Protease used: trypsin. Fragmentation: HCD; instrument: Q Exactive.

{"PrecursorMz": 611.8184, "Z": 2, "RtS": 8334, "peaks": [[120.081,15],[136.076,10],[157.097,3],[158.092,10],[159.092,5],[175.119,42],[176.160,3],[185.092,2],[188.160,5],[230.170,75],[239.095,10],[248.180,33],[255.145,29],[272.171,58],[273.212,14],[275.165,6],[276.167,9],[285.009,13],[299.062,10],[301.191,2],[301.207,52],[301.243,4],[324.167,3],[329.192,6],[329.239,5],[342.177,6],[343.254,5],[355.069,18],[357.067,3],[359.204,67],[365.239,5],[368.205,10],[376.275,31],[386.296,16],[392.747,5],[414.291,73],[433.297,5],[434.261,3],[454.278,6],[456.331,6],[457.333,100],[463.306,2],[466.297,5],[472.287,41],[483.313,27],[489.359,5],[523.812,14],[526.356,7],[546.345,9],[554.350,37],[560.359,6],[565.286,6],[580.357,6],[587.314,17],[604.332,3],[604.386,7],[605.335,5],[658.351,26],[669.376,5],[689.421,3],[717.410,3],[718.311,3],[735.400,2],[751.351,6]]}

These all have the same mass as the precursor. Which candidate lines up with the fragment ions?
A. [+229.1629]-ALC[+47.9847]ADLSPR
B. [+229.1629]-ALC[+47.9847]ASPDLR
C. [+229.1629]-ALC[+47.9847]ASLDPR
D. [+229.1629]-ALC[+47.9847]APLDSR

Option A: [+229.1629]-ALC[+47.9847]ADLSPR. In terms of matched b and y ions, the counts are 10 for A, 6 for B, 7 for C and 6 for D.

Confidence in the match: 90%
Ions assigned: 157.097 internal SP-CO; 158.092 y1-NH3; 175.119 y1; 185.092 internal SP; 230.170 intact tag; 255.145 y2-NH3; 272.171 y2; 273.212 a1; 301.207 b1; 342.177 y3-NH3; 359.204 y3; 386.296 a2; 414.291 b2; 454.278 y4-H2O; 472.287 y4; 565.286 b3; 587.314 y5; 658.351 y6; 751.351 b5